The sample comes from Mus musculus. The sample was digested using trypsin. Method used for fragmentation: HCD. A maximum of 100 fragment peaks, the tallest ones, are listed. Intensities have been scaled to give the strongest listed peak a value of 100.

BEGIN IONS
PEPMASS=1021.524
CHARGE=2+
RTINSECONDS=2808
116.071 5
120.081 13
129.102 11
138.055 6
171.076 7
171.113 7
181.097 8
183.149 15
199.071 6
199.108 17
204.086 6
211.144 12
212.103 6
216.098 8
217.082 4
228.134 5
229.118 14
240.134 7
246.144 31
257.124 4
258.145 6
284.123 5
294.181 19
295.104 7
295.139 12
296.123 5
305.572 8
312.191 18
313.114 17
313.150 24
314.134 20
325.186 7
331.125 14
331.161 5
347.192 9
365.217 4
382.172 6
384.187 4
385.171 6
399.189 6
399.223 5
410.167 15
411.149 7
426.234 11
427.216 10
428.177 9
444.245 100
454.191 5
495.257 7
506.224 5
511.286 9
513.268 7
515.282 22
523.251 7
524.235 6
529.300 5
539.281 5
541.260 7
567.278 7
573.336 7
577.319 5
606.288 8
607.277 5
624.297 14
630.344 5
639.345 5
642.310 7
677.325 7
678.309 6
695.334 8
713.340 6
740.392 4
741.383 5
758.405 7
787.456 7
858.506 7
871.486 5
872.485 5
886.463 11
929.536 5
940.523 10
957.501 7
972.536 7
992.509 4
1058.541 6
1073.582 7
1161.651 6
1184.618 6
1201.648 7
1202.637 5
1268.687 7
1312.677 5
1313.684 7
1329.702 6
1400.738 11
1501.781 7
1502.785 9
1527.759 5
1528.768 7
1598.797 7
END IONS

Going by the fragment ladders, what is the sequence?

A neutral mass of 2041.033 Da follows from the precursor at m/z 1021.524 with charge 2+.

y series from the C-terminal end, starting value H2O + H+ (19.018):
y2 246.144: +227.126 = a gap that fits A + R, or L/I + N, or Q + V (order open)
y3 347.192: +101.048 = T
y4 444.245: +97.053 = P
y5 515.282: +71.037 = A
y(n) 871.486: +356.204 = a gap of unknown composition
y(n) 972.536: +101.050 = T
y(n) 1073.582: +101.046 = T
y(n) 1201.648: +128.066 = Q
y(n) 1329.702: +128.054 = Q
y(n) 1400.738: +71.036 = A
y(n) 1501.781: +101.043 = T
Interval from the last y ion to the full peptide (MH+): 540.26 = a gap of unknown composition

The b ions, taken from the N-terminus, build up from a proton (1.007):
b2 217.082: +216.075 = a gap that fits D + T, or E + S (order open)
b3 331.125: +114.043 = N
b4 428.177: +97.052 = P
b5 541.260: +113.083 = L/I
b6 642.310: +101.050 = T
b7 713.340: +71.030 = A
b(n) 1527.759: +814.419 = a gap of unknown composition
b(n) 1598.797: +71.038 = A

These singly charged ions give only part of the sequence: <gap 216.075>NPLTAQQTT<gap 356.204>APT<gap 227.126>. Any L could be I.

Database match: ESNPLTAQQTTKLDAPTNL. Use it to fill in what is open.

The gap of 216.075 is ES, calculated 216.075.
The gap of 356.204 is KLD, calculated 356.206.
The gap of 227.126 is NL, calculated 227.127.
Peptide mass: 2041.033 Da (calculated).

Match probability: 98%
Interpreted peaks: 171.113 = int. PT-CO; 181.097 = int. PT-H2O; 183.149 = int. PL-CO; 199.071 = b2-H2O; 199.108 = int. PT; 211.144 = int. PL; 212.103 = int. NP; 216.098 = int. TN; 217.082 = b2; 228.134 = y2-H2O; 229.118 = y2-NH3; 246.144 = y2; 257.124 = int. QQ; 284.123 = int. DAP; 294.181 = int. PLT-H2O; 295.139 = int. PTN-H2O; 312.191 = int. PLT; 313.114 = b3-H2O; 313.150 = int. PTN; 325.186 = int. NPL; 331.125 = b3; 331.161 = int. QTT; 347.192 = y3; 384.187 = int. APTN; 385.171 = int. DAPT; 410.167 = b4-H2O; 411.149 = b4-NH3; 426.234 = y4-H2O; 427.216 = y4-NH3; 428.177 = b4; 444.245 = y4; 511.286 = int. PLTAQ; 513.268 = a5; 515.282 = y5; 523.251 = b5-H2O; 524.235 = b5-NH3; 541.260 = b5; 624.297 = b6-H2O; 639.345 = int. PLTAQQ; 642.310 = b6; 695.334 = b7-H2O; 713.340 = b7; 871.486 = y8; 872.485 = y8 M+1; 972.536 = y9; 1073.582 = y10; 1184.618 = y11-NH3; 1201.648 = y11; 1312.677 = y12-NH3; 1313.684 = y12-NH3 M+1; 1329.702 = y12; 1400.738 = y13; 1501.781 = y14; 1502.785 = y14 M+1; 1527.759 = b14; 1528.768 = b14 M+1; 1598.797 = b15